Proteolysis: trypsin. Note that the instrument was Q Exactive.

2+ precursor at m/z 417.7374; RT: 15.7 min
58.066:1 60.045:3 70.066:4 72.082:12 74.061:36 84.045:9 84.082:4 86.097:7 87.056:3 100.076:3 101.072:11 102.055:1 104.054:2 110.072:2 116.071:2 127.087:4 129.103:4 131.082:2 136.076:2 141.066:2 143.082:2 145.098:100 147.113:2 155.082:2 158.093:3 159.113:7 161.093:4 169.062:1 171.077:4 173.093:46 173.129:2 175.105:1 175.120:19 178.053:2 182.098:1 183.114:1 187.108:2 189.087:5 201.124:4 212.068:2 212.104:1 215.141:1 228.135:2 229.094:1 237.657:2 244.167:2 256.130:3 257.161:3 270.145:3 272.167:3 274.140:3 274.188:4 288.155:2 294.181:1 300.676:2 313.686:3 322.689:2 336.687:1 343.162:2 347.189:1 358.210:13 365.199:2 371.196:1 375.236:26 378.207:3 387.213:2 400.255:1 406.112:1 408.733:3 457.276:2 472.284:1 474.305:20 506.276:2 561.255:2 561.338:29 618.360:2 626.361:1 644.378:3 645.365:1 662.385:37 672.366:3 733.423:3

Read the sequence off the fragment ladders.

The uncharged mass of the precursor at m/z 417.7374 (2+) is 833.460 Da.

Start at 19.018 (water plus a proton) and follow the y series from the C-terminus:
y1 175.120: +156.102 = R
y2 274.188: +99.068 = V
y3 375.236: +101.048 = T
y4 474.305: +99.069 = V
y5 561.338: +87.033 = S
y6 662.385: +101.047 = T
y7 733.423: +71.038 = A
MH+ exceeds the last y ion by 101.04, corresponding to T

Start at 1.007 (a proton) and follow the b series from the N-terminus:
b2 173.093: +172.086 = a gap that may be A + T (this step gives no order)
b3 274.140: +101.047 = T

TATSVTVR matches; calculated mass 833.461 Da.

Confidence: 99%
Explained peaks: 60.045 Imm-S; 72.082 Imm-V; 74.061 a(1); 145.098 a(2); 155.082 b(2)-18; 158.093 y(1)-17; 159.113 SV-28 internal; 161.093 TS-28 internal; 171.077 TS-18 internal; 173.093 b(2); 173.129 VT-28 internal; 175.120 y(1); 183.114 VT-18 internal; 187.108 SV internal; 189.087 TS internal; 201.124 VT internal; 237.657 y(4)^2+; 256.130 b(3)-18; 257.161 y(2)-17; 270.145 TSV-18 internal; 272.167 y(5)-18^2+; 274.140 b(3); 274.188 y(2); 288.155 TSV internal; 322.689 y(6)-18^2+; 343.162 b(4)-18; 358.210 y(3)-17; 375.236 y(3); 408.733 prec-18^2+; 457.276 y(4)-17; 474.305 y(4); 561.338 y(5); 644.378 y(6)-18; 645.365 y(6)-17; 662.385 y(6); 733.423 y(7)